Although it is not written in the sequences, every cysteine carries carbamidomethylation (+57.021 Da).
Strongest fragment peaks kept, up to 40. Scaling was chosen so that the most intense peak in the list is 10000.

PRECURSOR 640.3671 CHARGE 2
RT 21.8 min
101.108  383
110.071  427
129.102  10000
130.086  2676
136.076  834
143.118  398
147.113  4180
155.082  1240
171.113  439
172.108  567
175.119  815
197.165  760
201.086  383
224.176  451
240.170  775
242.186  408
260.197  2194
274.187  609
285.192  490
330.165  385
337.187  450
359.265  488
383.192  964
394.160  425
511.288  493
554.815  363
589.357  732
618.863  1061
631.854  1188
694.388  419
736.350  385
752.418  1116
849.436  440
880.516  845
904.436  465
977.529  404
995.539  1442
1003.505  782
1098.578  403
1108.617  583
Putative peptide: [Carbamyl]-KIDKYTEVLK
Match probability: 99%
Chemical formula: C58H98N14O18 | Bond coverage: 8 of 9 | From protein: Large ribosomal subunit protein uL13 (RPL13A, P40429) | Position in protein: 188-197 | Protein's organism: Homo sapiens | Observed mass: 1278.720 Da | Residues whose order the peaks leave open: T6-E7
Fragment ions:
ion	m/z
y1	147.113
y2	260.197
y3	359.265
y5	589.357
y6	752.418
y7	880.516
y8	995.539
y9	1108.617
y9++	554.815
b1	172.108
b2	285.192
y1-H2O	129.102
y1-NH3	130.086
y2-H2O	242.186
y8-H2O	977.529
b3-NH3	383.192
b4-NH3	511.288
b5-H2O++	337.187
b7-NH3	904.436
b8-NH3	1003.505
precursor-NH3++	631.854
internal-TEV	330.165
internal-YTE	394.160
imm. K	101.108
imm. Y	136.076

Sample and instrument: The specimen is from Homo sapiens. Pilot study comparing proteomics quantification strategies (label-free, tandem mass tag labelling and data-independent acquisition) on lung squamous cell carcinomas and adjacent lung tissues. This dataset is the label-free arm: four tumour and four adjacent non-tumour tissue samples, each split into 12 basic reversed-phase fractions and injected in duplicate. Sample details: material: lung tissue; clinical group: lung squamous cell carcinoma tumor; method: label-free LC-MS/MS, Q Exactive, basic reversed-phase fractionation; fraction: bRPLC fraction 03. Proteolytic enzyme: trypsin. Precursor fragmentation: HCD.